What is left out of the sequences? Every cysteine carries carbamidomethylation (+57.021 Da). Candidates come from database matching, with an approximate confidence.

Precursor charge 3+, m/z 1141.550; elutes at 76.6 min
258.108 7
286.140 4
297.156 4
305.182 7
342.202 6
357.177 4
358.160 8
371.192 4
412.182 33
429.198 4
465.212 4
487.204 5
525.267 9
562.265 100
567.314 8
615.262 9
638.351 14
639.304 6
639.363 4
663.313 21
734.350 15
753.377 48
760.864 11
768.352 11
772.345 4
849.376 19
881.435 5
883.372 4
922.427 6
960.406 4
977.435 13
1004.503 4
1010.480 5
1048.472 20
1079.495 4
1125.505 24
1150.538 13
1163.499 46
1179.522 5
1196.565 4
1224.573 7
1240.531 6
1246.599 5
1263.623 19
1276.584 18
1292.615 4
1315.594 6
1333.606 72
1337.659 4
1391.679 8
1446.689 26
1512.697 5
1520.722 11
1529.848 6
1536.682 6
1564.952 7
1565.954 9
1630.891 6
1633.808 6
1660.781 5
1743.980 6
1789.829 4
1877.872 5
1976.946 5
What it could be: {"IDLPQADPDNAIQEIEDVIGIDAQDATPCSAK": 0.99}
Modified residues: only the fixed ones
Theoretical neutral mass: 3421.6195 Da
Bond coverage: 24 of 31
Protein match: Elongation factor 4 (lepA, Q0K8N0)
Species: Cupriavidus necator
Measured neutral mass: 3421.628 Da
Stretches of unproven order: I1-L3, P4-Q5, P8-N10, S30-K32
Peak labels:
258.108 7 internal QE
286.140 4 internal GID
297.156 4 internal PQA
305.182 7 y3
342.202 6 b3
357.177 4 internal GIDA
358.160 8 internal IED
371.192 4 internal IQE
412.182 33 internal PQAD
429.198 4 unknown
465.212 4 y4
487.204 5 internal EIED
525.267 9 unknown
562.265 100 y5
567.314 8 b5
615.262 9 unknown
638.351 14 b6
639.304 6 unknown
639.363 4 unknown
663.313 21 y6
734.350 15 y7
753.377 48 b7
760.864 11 unknown
768.352 11 unknown
772.345 4 unknown
849.376 19 y8
881.435 5 unknown
883.372 4 unknown
922.427 6 unknown
960.406 4 y9-NH3
977.435 13 y9
1004.503 4 unknown
1010.480 5 unknown
1048.472 20 y10
1079.495 4 b10
1125.505 24 unknown
1150.538 13 b11
1163.499 46 y11
1179.522 5 unknown
1196.565 4 unknown
1224.573 7 unknown
1240.531 6 unknown
1246.599 5 b12-NH3
1263.623 19 b12
1276.584 18 y12
1292.615 4 unknown
1315.594 6 y13-H2O
1333.606 72 y13
1337.659 4 unknown
1391.679 8 b13
1446.689 26 y14
1512.697 5 unknown
1520.722 11 b14
1529.848 6 unknown
1536.682 6 unknown
1564.952 7 unknown
1565.954 9 unknown
1630.891 6 unknown
1633.808 6 b15
1660.781 5 y16
1743.980 6 unknown
1789.829 4 y17
1877.872 5 b17
1976.946 5 b18

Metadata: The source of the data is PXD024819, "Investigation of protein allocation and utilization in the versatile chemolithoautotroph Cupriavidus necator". The material is from Cupriavidus necator H16. Conditions of this sample: strain: H16 (DSM 428); genome: GCA_000009285.2; material: whole cells; setting: chemostat steady state; medium: minimal medium, ammonium limitation (fructose carbon source); dilution rate: 0.20 per hour. Protein cleavage by trypsin. Acquisition details: instrument Q Exactive HF, fragmentation HCD.